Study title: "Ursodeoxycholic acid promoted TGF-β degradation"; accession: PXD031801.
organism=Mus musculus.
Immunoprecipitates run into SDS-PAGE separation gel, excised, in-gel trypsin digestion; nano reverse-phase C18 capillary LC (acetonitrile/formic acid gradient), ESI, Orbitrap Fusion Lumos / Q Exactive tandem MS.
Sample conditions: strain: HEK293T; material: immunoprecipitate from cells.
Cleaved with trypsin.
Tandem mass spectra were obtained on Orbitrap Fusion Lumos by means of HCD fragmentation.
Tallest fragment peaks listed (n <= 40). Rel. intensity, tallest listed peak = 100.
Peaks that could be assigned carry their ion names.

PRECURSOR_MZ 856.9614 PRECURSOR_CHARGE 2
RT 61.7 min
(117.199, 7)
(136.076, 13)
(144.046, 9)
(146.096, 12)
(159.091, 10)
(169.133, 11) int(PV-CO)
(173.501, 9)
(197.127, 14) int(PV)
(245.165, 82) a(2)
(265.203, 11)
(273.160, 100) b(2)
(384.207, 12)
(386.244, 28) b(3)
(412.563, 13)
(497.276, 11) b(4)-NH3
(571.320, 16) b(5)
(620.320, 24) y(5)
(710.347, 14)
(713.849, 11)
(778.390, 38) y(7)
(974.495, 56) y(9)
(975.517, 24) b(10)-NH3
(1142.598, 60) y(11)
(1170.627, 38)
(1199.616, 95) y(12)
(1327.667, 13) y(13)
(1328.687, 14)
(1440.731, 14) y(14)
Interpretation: (+26)-VFLQGPAPVGTPSFNR 0.35
Observed mass: 1711.908 Da